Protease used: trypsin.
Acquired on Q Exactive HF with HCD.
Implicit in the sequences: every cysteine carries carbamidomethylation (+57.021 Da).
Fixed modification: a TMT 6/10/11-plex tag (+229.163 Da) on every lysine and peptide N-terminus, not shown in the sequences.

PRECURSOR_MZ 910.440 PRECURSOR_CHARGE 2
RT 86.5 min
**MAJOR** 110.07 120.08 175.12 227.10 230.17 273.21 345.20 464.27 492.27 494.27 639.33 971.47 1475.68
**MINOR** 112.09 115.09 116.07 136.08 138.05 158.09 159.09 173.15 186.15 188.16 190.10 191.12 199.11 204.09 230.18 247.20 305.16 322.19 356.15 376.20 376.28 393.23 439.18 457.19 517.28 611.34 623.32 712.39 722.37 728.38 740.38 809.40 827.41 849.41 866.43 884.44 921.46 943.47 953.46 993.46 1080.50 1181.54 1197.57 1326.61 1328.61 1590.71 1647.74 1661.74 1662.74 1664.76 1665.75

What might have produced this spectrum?
DFFTSGSPEETAFR
P(correct): 0.99

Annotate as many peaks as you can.
175.12 is y1, 322.19 is y2, 393.23 is y3, 494.27 is y4, 623.32 is y5, 849.41 is y7, 993.46 is y9, 1080.50 is y10, 1181.54 is y11, 1328.61 is y12, 1475.68 is y13, 345.20 is b1, 492.27 is b2, 639.33 is b3, 740.38 is b4, 827.41 is b5, 884.44 is b6, 971.47 is b7, 1197.57 is b9, 1326.61 is b10, 158.09 is y1-17, 305.16 is y2-17, 376.20 is y3-17, 722.37 is b4-18, 809.40 is b5-18, 866.43 is b6-18, 953.46 is b7-18, 464.27 is a2, 611.34 is a3, 712.39 is a4, 943.47 is a7, 199.11 is int. PE-28, 227.10 is int. PE, 356.15 is int. PEE, 457.19 is int. PEET, 112.09 is imm R-17, 120.08 is imm F, 230.17 is cleaved tag